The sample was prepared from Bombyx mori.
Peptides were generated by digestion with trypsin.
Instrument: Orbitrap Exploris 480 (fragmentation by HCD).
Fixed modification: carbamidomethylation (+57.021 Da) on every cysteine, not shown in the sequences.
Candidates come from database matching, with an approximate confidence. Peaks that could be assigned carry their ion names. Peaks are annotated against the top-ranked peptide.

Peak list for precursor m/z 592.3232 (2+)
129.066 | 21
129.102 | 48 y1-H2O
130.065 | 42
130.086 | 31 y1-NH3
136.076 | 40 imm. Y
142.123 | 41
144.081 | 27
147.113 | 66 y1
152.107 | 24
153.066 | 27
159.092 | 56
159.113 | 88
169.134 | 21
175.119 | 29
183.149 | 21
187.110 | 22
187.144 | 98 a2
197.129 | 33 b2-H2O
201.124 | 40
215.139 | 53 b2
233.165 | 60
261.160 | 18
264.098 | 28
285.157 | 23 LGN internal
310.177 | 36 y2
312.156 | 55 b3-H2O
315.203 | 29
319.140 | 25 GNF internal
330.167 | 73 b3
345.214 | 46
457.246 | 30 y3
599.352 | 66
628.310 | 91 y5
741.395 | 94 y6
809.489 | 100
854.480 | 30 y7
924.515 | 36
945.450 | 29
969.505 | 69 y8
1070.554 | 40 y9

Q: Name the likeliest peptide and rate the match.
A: LTDILGNFYK 99%